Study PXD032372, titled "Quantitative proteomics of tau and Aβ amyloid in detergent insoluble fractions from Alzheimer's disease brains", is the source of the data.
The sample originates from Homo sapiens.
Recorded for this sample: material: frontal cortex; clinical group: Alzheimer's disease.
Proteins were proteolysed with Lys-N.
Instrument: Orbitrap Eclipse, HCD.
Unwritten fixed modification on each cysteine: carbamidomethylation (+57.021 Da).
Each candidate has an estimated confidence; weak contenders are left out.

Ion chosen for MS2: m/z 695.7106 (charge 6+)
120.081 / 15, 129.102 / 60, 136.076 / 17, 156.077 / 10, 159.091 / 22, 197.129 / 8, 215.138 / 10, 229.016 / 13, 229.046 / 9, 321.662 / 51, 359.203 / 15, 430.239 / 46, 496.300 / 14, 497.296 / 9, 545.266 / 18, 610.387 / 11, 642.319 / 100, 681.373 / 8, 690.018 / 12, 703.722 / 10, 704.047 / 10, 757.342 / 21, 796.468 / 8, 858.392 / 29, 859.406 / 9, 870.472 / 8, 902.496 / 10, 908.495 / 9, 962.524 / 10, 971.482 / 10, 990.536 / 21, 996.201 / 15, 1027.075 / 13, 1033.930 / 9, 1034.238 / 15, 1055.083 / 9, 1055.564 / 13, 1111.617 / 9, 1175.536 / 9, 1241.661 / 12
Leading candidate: KVLTPTQVKNRPTSISWDGLDSGKLYTLVLTDPDAPSR
Conf.: 90%
Not ruled out: nothing close
Calculated mass: 4168.2168 Da
Error: +0.7 ppm
Cleavages seen: 12 of 37
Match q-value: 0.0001
Protein match: Phosphatidylethanolamine-binding protein 1 (PEBP1, P30086)
Species: Homo sapiens
Order not shown by the fragments: K1-G19, D21-K24, L25-Y26, L28-V29, P36-R38
Explained peaks: imm. Y 136.08 | imm. W 159.09 | internal-LT-H2O 197.13 | internal-LT 215.14 | y6++ 321.66 | y3 359.20 | y4 430.24 | internal-KNRP 496.30 | y5 545.27 | y6 642.32 | b19+++ 703.72 | y7 757.34 | y8 858.39 | b24+++ 870.47 | b26+++ 962.52 | y9 971.48 | b27+++ 996.20 | b19++ 1055.08 | b20++ 1111.62